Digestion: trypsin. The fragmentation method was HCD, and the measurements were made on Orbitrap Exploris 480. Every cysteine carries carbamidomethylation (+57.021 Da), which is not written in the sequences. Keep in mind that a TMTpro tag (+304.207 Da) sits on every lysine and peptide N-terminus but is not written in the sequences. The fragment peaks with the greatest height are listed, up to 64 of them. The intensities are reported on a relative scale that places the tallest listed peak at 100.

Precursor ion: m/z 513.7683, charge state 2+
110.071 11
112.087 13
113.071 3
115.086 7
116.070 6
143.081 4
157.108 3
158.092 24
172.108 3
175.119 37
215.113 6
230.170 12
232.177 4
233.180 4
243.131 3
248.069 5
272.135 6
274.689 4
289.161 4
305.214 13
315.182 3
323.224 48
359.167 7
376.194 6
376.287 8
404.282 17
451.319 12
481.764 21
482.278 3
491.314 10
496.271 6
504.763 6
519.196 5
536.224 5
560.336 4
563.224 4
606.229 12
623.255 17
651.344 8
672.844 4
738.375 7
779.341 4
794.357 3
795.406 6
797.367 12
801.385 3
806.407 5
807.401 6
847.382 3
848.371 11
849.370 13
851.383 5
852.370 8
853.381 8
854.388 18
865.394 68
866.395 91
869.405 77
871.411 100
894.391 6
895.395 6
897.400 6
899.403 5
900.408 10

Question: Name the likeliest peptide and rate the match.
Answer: VSCSGGR
Estimated confidence: secure, 99%

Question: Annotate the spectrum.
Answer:
* 112.087 = Imm-R-NH3
* 157.108 = y1-H2O
* 158.092 = y1-NH3
* 175.119 = y1
* 215.113 = y2-NH3
* 272.135 = y3-NH3
* 289.161 = y3
* 305.214 = whole tag
* 359.167 = y4-NH3
* 376.194 = y4
* 376.287 = a1
* 404.282 = b1
* 491.314 = b2
* 504.763 = parent-H2O++
* 519.196 = y5-NH3
* 536.224 = y5
* 606.229 = y6-NH3
* 623.255 = y6
* 651.344 = b3
* 738.375 = b4

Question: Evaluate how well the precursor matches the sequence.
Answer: Using the theoretical m/z of 513.7697, one obtains an error of -2.7 ppm.

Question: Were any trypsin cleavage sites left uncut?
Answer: No, none.